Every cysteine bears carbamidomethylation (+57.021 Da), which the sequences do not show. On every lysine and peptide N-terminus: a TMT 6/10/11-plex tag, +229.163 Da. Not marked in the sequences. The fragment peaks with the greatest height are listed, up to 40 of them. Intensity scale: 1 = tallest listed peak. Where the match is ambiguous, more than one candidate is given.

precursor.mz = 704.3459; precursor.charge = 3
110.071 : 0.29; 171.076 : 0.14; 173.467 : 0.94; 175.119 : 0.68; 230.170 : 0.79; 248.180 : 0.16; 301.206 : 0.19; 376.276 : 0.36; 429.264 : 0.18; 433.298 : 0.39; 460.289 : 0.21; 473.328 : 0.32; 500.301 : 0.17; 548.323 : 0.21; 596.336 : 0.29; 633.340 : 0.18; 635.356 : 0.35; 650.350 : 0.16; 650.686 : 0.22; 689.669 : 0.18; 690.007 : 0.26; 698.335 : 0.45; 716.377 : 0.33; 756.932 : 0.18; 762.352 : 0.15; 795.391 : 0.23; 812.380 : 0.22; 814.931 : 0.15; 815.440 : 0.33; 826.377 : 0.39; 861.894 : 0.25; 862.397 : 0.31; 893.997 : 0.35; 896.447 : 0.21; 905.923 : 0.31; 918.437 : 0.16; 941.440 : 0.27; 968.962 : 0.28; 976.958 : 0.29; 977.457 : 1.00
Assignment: AQASEGQQAGTQNEALTR, carrying a sodium ion in place of a proton (+21.982 Da) at an undetermined site, probability 0.40
Observed mass: 2110.016 Da
Fragment annotation: 175.119 is y1, 460.289 is y4, 905.923 is y17²⁺, 301.206 is b1, 429.264 is b2, 500.301 is b3, 795.391 is b6, 698.335 is prec-H2O³⁺, 230.170 is intact tag

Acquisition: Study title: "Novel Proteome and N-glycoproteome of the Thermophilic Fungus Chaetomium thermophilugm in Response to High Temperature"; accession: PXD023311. Taxonomy: Thermochaetoides thermophila. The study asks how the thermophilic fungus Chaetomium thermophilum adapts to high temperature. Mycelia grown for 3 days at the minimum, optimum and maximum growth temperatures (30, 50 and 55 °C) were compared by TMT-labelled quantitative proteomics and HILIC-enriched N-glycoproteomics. The sample: strain: CGMCC 3.17990; material: mycelium; medium: CCM medium; time: 3 days growth; temperature: 30, 50 and 55 °C mixed in one TMT set; fraction: 1. Protease for the digest: trypsin. MS2 spectra: HCD, acquired on Q Exactive Plus.